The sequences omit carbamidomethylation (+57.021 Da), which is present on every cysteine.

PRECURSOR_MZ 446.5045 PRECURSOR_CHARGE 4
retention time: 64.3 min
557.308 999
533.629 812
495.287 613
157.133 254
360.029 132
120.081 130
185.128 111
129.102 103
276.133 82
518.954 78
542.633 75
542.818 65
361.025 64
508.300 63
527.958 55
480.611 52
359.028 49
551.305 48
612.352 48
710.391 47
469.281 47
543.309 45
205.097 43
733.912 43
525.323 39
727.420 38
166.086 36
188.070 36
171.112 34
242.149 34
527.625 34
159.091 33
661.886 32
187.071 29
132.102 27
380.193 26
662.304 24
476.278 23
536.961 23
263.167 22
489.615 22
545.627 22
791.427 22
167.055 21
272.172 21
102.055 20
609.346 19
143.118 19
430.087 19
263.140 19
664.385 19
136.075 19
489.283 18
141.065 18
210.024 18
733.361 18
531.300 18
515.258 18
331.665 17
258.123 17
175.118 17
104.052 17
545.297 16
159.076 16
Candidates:
1) LADGSVRFPITTPRPR, 0.99
Chemical formula: C79H131N25O22
Calculated mass: 1781.9901 Da
Precursor mass error: -0.6 ppm
Matched intensity: 71%
Bond coverage: 10 of 15
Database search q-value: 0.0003
Cleavage: one end was not made by the enzyme
Order not shown by the fragments: S5-R7, P9-I10, P13-R14
Fragment assignments: F immonium (120.081); a2 (157.133); internal AD-CO (159.076); y1 (175.118); b2 (185.128); internal AD (187.071); y4++ (263.167); y2 (272.172); y8++ (469.281); y12+++ (476.278); y13+++ (495.287); y4-NH3 (508.300); y4 (525.323); y14+++ (533.629); b15+++ (536.961); y9++ (542.818); y15+++ (557.308); y5-NH3 (609.346); y10-NH3++ (612.352); y11-NH3++ (661.886); y6-NH3 (710.391); y6 (727.420); y13-NH3++ (733.912); y14-NH3++ (791.427)

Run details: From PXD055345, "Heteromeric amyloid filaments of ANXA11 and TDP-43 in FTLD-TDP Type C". The sample analysed here came from Homo sapiens. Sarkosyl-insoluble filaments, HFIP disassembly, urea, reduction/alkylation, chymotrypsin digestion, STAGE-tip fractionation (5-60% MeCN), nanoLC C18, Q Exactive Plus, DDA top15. Proteolysis: chymotrypsin. Instrument and fragmentation method: Q Exactive Plus, HCD.